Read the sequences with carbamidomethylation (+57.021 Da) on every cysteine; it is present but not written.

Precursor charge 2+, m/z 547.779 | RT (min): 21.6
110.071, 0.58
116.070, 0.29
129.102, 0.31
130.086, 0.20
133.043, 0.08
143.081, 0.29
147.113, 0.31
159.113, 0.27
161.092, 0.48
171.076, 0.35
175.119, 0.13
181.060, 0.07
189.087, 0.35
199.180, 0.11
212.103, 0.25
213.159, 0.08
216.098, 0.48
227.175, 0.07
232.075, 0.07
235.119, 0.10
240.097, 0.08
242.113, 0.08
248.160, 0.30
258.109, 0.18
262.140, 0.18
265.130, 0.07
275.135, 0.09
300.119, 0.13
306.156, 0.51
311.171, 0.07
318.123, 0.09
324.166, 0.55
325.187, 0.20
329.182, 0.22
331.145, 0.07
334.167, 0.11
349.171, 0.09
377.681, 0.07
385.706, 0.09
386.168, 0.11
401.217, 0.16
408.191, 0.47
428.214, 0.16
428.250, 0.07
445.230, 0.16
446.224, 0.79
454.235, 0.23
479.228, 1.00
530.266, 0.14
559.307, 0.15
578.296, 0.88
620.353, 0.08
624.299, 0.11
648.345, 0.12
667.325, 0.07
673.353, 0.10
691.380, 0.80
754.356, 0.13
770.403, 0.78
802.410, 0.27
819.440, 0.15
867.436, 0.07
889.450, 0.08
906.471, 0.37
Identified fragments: y1 +K (147.113) | y2 +T (248.160) | y3 +C (408.191) | y4 +A (479.228) | y5 +V (578.296) | y6 +L (691.380) | y7 +Q (819.440) | y8 +S (906.471) | b2 +ST (189.087) | y1-H2O (129.102) | y1-NH3 (130.086) | y7-NH3 (802.410) | y7-H2O++ (401.217) | y8-NH3 (889.450) | y8-NH3++ (445.230) | b2-H2O (171.076) | b3-H2O (258.109) | b4-H2O (386.168) | a2 (161.092) | LV internal (213.159) | SQ internal (216.098) | AC internal (232.075) | SQL-H2O internal (311.171) | SQL internal (329.182) | VAC internal (331.145) | SQLV internal (428.250) | C(cam) immonium (133.043)
Peptide: STSQLVACTK (prob. 0.99)
Mods: only the fixed ones | Chemical formula: C44H79N13O17S | Monoisotopic mass: 1093.5438 Da | Protein match: Talin-1 (TLN1, Q9Y490) | Observed mass: 1093.543 Da | Stretches of unproven order: S1-T2

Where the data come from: Source species: Homo sapiens. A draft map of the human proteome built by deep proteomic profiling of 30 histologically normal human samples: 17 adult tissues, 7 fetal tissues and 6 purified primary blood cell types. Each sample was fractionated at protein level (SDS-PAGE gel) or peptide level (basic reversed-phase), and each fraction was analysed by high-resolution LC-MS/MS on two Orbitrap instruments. Tandem mass spectra were obtained by HCD.